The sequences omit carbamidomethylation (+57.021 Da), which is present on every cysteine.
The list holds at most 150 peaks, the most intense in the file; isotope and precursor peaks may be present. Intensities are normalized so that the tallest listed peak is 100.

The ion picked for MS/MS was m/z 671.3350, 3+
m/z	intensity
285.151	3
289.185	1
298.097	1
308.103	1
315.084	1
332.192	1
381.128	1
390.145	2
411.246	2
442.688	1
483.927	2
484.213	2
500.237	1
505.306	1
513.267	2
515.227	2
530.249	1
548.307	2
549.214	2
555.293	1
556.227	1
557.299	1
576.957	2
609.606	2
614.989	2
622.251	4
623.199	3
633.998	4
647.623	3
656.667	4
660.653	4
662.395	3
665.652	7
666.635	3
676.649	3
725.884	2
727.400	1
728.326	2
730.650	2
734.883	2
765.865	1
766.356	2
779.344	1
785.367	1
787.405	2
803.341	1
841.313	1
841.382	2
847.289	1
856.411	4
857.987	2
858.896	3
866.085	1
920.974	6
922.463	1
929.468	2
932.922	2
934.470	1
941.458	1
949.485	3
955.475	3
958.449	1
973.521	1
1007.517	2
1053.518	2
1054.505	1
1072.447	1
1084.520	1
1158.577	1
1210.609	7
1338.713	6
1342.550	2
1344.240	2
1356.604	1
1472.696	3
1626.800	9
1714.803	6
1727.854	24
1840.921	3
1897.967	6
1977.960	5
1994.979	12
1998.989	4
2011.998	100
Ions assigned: 662.395 (y5) | 1210.609 (y10) | 1338.713 (y11 +K) | 1626.800 (y13 +CQ) | 1727.854 (y14 +T) | 1840.921 (y15 +I) | 920.974 (y15^2) | 1897.967 (y16 +G) | 949.485 (y16^2) | 285.151 (b3 +NGI) | 411.246 (y3-17) | 548.307 (y4-17) | 1007.517 (y9-17) | 785.367 (b7-17) | 665.652 (precursor-17^3) | 2011.998 (precursor) | 390.145 (internal TCQ)
Proposed sequence: NGITCQKWSSTSPHRPR (prob. 90%)
Mods: only the fixed ones; Calculated mass: 2010.9806 Da; Explained intensity: 57%; Bond coverage: 7 of 16; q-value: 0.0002; Protein match: Plasminogen (PLG, P00747); Residues: 120-136; Taxon: Homo sapiens; Neutral mass: 2010.983 Da

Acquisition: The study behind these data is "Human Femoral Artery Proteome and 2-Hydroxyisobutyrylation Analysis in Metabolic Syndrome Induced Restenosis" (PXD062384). Material from Homo sapiens was analysed. Digestion protease: trypsin. The experiment used timsTOF Pro as its mass spectrometer. The peak lists were processed by MaxQuant, which moves fragments of known charge to their 1+ m/z.